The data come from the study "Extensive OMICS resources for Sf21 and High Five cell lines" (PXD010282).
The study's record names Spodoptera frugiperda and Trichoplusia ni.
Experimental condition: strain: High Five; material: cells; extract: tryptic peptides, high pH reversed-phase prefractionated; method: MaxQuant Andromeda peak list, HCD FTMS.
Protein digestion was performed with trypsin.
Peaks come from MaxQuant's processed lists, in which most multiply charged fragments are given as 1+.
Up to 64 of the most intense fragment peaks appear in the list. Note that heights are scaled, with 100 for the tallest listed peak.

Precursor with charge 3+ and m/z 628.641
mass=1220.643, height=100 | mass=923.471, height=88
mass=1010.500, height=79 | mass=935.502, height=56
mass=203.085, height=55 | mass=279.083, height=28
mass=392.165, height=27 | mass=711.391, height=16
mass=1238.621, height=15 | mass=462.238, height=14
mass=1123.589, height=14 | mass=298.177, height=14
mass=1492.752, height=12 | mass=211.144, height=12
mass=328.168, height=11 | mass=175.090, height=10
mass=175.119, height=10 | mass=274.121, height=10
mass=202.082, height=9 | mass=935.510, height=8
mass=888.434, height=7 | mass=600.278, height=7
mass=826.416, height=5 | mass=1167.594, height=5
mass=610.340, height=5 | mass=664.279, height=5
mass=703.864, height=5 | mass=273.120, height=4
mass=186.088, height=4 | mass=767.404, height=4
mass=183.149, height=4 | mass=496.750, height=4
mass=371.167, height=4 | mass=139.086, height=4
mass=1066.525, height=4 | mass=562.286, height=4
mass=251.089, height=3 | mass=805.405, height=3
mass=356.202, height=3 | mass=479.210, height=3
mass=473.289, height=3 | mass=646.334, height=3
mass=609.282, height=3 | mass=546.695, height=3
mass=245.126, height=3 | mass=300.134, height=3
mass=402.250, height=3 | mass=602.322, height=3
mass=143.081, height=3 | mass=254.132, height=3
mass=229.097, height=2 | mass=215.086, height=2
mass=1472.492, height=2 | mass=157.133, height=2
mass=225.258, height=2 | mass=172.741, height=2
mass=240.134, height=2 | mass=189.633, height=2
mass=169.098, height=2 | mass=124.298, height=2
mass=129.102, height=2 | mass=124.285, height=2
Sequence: M[Oxidation]MISGGAPLSPDTHAQVR
ID confidence: 65%
Next best: MM[Oxidation]ISGGAPLSPDTHAQVR (confidence 35%)
Localization is not certain.
Species: Trichoplusia ni; Neutral mass: 1882.901 Da
Assigned peaks (top candidate):
mass=1220.643, height=100 y11 | mass=923.471, height=88 y8
mass=1010.500, height=79 y9 | mass=935.502, height=56 unknown
mass=203.085, height=55 unknown | mass=279.083, height=28 b2
mass=392.165, height=27 b3 | mass=711.391, height=16 y6
mass=1238.621, height=15 unknown | mass=462.238, height=14 y8^2+
mass=1123.589, height=14 y10 | mass=298.177, height=14 int(PLS)
mass=1492.752, height=12 y15 | mass=211.144, height=12 int(PL)
mass=328.168, height=11 b3-64 | mass=175.090, height=10 unknown
mass=175.119, height=10 y1 | mass=274.121, height=10 unknown
mass=202.082, height=9 int(SGG) | mass=935.510, height=8 unknown
mass=888.434, height=7 unknown | mass=600.278, height=7 b7-64
mass=826.416, height=5 y7 | mass=1167.594, height=5 unknown
mass=610.340, height=5 y5 | mass=664.279, height=5 b7
mass=703.864, height=5 unknown | mass=273.120, height=4 int(SGGA)
mass=186.088, height=4 int(GGA) | mass=767.404, height=4 unknown
mass=183.149, height=4 int(PL-28) | mass=496.750, height=4 y9-18^2+
mass=371.167, height=4 unknown | mass=139.086, height=4 unknown
mass=1066.525, height=4 unknown | mass=562.286, height=4 unknown
mass=251.089, height=3 a2 | mass=805.405, height=3 unknown
mass=356.202, height=3 y6^2+ | mass=479.210, height=3 unknown
mass=473.289, height=3 y4 | mass=646.334, height=3 y12^2+
mass=609.282, height=3 unknown | mass=546.695, height=3 unknown
mass=245.126, height=3 unknown | mass=300.134, height=3 unknown
mass=402.250, height=3 y3 | mass=602.322, height=3 unknown
mass=143.081, height=3 unknown | mass=254.132, height=3 unknown
mass=229.097, height=2 unknown | mass=215.086, height=2 b2-64
mass=1472.492, height=2 unknown | mass=157.133, height=2 unknown
mass=225.258, height=2 unknown | mass=172.741, height=2 unknown
mass=240.134, height=2 unknown | mass=189.633, height=2 unknown
mass=169.098, height=2 int(AP) | mass=124.298, height=2 unknown
mass=129.102, height=2 unknown | mass=124.285, height=2 unknown